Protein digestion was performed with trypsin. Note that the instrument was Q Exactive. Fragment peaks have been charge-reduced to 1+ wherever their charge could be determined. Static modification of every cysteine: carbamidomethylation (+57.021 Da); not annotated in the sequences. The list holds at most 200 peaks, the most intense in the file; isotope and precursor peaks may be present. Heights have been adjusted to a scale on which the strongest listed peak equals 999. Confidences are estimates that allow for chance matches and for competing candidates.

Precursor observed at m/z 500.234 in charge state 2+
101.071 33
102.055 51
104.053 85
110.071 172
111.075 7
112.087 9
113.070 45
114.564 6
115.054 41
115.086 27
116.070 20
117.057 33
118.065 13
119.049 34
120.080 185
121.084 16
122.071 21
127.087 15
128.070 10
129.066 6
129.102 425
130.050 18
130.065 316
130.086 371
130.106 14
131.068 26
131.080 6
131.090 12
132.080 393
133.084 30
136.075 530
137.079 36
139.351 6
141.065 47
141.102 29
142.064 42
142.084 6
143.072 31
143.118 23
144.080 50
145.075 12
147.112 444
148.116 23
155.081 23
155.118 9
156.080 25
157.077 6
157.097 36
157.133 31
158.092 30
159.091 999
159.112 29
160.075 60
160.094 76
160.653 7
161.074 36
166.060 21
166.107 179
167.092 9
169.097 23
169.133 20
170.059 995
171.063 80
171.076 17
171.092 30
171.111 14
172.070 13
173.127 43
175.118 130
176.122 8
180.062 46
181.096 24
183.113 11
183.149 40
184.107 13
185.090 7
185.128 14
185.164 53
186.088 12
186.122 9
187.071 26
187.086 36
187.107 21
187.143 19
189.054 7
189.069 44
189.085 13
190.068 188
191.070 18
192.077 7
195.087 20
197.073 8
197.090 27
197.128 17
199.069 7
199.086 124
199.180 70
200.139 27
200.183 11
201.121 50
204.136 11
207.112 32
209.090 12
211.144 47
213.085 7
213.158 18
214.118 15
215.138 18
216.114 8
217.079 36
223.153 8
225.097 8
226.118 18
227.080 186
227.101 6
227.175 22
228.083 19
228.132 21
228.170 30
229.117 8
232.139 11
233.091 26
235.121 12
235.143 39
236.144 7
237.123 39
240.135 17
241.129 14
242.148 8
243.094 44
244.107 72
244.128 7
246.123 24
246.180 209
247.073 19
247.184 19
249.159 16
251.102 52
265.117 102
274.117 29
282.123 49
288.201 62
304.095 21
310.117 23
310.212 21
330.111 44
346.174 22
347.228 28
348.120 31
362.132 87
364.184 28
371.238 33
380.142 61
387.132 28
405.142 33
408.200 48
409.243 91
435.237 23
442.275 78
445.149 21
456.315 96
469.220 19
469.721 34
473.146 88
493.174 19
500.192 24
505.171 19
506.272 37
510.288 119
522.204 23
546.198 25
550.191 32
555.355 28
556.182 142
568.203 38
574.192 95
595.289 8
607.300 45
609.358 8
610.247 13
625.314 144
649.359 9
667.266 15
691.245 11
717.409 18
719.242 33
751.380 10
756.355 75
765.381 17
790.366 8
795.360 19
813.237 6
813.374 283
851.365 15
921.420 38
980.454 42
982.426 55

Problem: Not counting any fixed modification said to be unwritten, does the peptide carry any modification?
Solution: Nope.

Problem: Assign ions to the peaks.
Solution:
147.112	y1
246.180	y2
409.243	y3
510.288	y4
625.314	y5
756.355	y6
813.374	y7
244.107	b2
129.102	y1-H2O
130.086	y1-NH3
228.170	y2-H2O
607.300	y5-H2O
795.360	y7-H2O
216.114	a2
304.095	int(GMD)
330.111	int(MDT-H2O)
346.174	int(TYV-H2O)
348.120	int(MDT)
362.132	int(DTY-H2O)
364.184	int(TYV)
380.142	int(DTY)
405.142	int(GMDT)
104.053	Imm-M
136.075	Imm-Y
159.091	Imm-W
137.079	Imm-Y isotope
148.116	y1 isotope
160.094	Imm-W isotope
247.184	y2 isotope

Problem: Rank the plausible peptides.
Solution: WGMDTYVK
Conf.: confident, 99%

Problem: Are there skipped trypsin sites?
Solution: Missed sites: 0.

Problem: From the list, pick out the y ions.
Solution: y1, y2, y3, y4, y5, y6 and y7.

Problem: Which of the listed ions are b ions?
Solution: b2.

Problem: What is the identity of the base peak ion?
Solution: The ion at m/z 159.091 is Imm-W, corresponding to the immonium ion of tryptophan.